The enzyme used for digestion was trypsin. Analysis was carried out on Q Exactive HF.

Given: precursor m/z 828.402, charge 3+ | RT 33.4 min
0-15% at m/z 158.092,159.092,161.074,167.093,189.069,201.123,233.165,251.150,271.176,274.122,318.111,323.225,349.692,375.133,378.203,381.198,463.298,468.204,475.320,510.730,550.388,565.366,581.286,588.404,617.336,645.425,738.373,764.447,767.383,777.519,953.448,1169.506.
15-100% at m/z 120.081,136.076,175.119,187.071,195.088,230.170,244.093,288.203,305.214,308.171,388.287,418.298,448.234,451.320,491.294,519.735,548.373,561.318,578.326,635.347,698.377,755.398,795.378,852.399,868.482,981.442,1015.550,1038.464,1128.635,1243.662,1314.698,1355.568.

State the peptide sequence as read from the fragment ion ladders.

Since the precursor at m/z 828.402 has charge 3+, its neutral mass is 2482.184 Da.

y series, read from the C-terminus, starting from water plus a proton (19.018):
y1 175.119: +156.101 = R
y2 288.203: +113.084 = L/I
y3 448.234: +160.031 = C(+57.02)
y4 561.318: +113.084 = L/I
y5 698.377: +137.059 = H
y6 755.398: +57.021 = G
y7 868.482: +113.084 = L/I
y8 1015.550: +147.068 = F
y9 1128.635: +113.085 = L/I
y10 1243.662: +115.027 = D
y11 1314.698: +71.036 = A
From the final y ion to the full peptide (MH+): 1168.49 = residues left unassigned

b series, read from the N-terminus, beginning at a proton (1.007):
b1 491.294: +490.287 = W with the terminal +304.21
b2 578.326: +87.032 = S
b3 635.347: +57.021 = G
b4 795.378: +160.031 = C(+57.02)
b5 852.399: +57.021 = G
b6 981.442: +129.043 = E
b7 1038.464: +57.022 = G
b8 1169.506: +131.042 = M
b ion 1355.568: +186.062 = a gap consistent with W, or A + D, or E + G

The matching peptide is (tmtpro)-WSGC(cam)GEGMADIFIGHLC(cam)IR; 2482.188 Da is its calculated mass. The ladders do not distinguish L from I.

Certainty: 0.99
Annotation: [(120.081, "imm. F"), (158.092, "y1-NH3"), (159.092, "imm. W"), (161.074, "internal-GM-CO"), (167.093, "internal-GH-CO"), (175.119, "y1"), (187.071, "internal-GE"), (189.069, "internal-GM"), (195.088, "internal-GH"), (244.093, "internal-GEG"), (251.150, "internal-HL"), (271.176, "y2-NH3"), (274.122, "internal-LC(cam)"), (288.203, "y2"), (305.214, "intact tag"), (308.171, "internal-IGH"), (318.111, "internal-EGM"), (349.692, "y5++"), (375.133, "internal-GEGM"), (378.203, "y6++"), (448.234, "y3"), (463.298, "a1"), (468.204, "internal-GHLC(cam)"), (491.294, "b1"), (561.318, "y4"), (578.326, "b2"), (617.336, "b3-H2O"), (635.347, "b3"), (698.377, "y5"), (738.373, "y6-NH3"), (755.398, "y6"), (767.383, "a4"), (795.378, "b4"), (852.399, "b5"), (868.482, "y7"), (953.448, "y17++"), (981.442, "b6"), (1015.550, "y8"), (1038.464, "b7"), (1128.635, "y9"), (1169.506, "b8"), (1243.662, "y10"), (1314.698, "y11"), (1355.568, "b10")]